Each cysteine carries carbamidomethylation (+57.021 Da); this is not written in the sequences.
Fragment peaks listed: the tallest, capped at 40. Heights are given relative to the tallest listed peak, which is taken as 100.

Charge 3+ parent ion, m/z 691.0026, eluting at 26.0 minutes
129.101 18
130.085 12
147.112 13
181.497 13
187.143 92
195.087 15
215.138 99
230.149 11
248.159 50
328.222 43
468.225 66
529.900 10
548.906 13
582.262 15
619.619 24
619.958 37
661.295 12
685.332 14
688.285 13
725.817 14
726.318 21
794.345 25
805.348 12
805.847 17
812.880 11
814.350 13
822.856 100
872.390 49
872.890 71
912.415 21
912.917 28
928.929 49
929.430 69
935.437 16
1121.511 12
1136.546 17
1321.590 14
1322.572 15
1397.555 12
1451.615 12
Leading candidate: TLLVGHEAEADSRDEAETK, 99%
Mods: none
Elemental formula: C85H139N25O35
Theoretical neutral mass: 2069.9865 Da
Precursor error: -0.3 ppm
Matched intensity: 88%
Backbone bonds with an ion: 10 of 18
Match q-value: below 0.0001
Protein's organism: Toxoplasma gondii
Observed mass: 2069.986 Da
Residues the ladder does not order: T1-L2, A8-E9, A10-D11, S12-E17
Fragment annotation:
129.101 18 y1-H2O
130.085 12 y1-NH3
147.112 13 y1
181.497 13 n/a
187.143 92 a2
195.087 15 GH internal
215.138 99 b2
230.149 11 y2-H2O
248.159 50 y2
328.222 43 b3
468.225 66 y8++
529.900 10 n/a
548.906 13 n/a
582.262 15 n/a
619.619 24 y17+++
619.958 37 y17+++ iso1
661.295 12 y12++
685.332 14 prec-NH3+++
688.285 13 n/a
725.817 14 y13++
726.318 21 y13++ iso1
794.345 25 y14++
805.348 12 n/a
805.847 17 n/a
812.880 11 n/a
814.350 13 y15-NH3++
822.856 100 y15++
872.390 49 y16++
872.890 71 y16++ iso1
912.415 21 b17++
912.917 28 b17++ iso1
928.929 49 y17++
929.430 69 y17++ iso1
935.437 16 y8
1121.511 12 y10
1136.546 17 b11
1321.590 14 y12
1322.572 15 n/a
1397.555 12 n/a
1451.615 12 n/a

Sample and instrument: Sample organism: Toxoplasma gondii ME49. Conditions of this sample: strain: ME49; extract: in-gel tryptic digest. Protease for the digest: trypsin. The experiment used Orbitrap Eclipse as its mass spectrometer.